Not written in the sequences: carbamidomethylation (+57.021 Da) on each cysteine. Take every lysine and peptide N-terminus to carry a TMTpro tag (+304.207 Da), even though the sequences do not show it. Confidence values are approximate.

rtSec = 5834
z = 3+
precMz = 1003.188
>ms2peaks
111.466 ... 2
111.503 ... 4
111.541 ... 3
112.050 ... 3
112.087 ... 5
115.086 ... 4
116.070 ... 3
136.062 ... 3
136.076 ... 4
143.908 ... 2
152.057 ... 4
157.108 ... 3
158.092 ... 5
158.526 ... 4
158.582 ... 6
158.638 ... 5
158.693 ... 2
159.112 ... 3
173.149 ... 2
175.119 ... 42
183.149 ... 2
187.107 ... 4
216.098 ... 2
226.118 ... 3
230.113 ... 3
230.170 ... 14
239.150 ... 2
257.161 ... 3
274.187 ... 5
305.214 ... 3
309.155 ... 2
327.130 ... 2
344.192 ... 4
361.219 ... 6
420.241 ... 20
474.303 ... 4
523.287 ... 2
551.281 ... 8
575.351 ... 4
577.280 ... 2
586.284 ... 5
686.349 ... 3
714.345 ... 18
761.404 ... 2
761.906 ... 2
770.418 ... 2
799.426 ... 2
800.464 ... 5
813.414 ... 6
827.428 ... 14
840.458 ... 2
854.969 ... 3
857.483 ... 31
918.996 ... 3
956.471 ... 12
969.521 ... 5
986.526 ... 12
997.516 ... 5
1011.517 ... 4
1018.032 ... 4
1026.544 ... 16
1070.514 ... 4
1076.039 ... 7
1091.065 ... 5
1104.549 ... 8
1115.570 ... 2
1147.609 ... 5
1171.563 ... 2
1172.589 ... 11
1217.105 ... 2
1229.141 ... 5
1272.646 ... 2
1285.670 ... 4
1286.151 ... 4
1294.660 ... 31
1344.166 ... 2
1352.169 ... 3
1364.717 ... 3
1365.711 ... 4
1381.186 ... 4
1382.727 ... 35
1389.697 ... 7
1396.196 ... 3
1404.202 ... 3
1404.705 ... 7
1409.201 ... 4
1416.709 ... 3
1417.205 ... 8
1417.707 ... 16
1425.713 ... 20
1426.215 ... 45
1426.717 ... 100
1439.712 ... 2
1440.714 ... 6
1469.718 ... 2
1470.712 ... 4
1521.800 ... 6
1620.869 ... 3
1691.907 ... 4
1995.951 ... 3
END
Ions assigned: y1 175.119 | y2 274.187 | y3 361.219 | y4 474.303 | y5 575.351 | y7 800.464 | y8 857.483 | y9 986.526 | y10 1115.570 | y11 1172.589 | y12 1285.670 | y13 1382.727 | y16^2 854.969 | y17^2 918.996 | y18^2 969.521 | y19^2 1026.544 | y20^2 1091.065 | y21^2 1147.609 | y22^2 1229.141 | y23^2 1294.660 | b1 420.241 | b2 551.281 | b3 714.345 | b4 827.428 | b5 956.471 | b6 1070.514 | b7 1171.563 | b10 1469.718 | b11^2 813.414 | b15^2 1011.517 | b16^2 1076.039 | b17^2 1104.549 | b19^2 1217.105 | y1-H2O 157.108 | y1-NH3 158.092 | y2-NH3 257.161 | y3-NH3 344.192 | y8-NH3 840.458 | y13-H2O 1364.717 | y13-NH3 1365.711 | y14-NH3 1521.800 | y14-NH3^2 761.404 | y15-NH3 1620.869 | y16-NH3 1691.907 | y19-NH3^2 1018.032 | y23-NH3^2 1286.151 | a2 523.287 | a3 686.349 | precursor-NH3^3 997.516 | int SV-CO 159.112 | int SV 187.107 | int NT 216.098 | int PQ 226.118 | int TQ 230.113 | Imm-R-NH3 112.087 | Imm-Y 136.076 | cleaved tag 305.214 | y14-NH3^2 13C 761.906 | b10 13C 1470.712
Possible identities:
1. DMYLENTQAVRPLGEEGPQTLSVR	0.99
Mods: only the fixed ones
Chemical formula: C123[13C]7H212N34[15N]2O43S
Calculated mass: 3006.5405 Da
Matched intensity: 58%
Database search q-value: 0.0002
From protein: Alpha-protein kinase 3 (ALPK3, Q96L96)
Observed mass: 3006.542 Da
Order not fixed by the main ion series: A9-V10, P18-Q19

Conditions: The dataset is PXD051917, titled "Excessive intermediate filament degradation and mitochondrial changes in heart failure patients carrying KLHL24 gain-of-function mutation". In terms of species, the sample is from Homo sapiens. Proteins were subjected to digestion with trypsin. Setup: Orbitrap Exploris 480, HCD.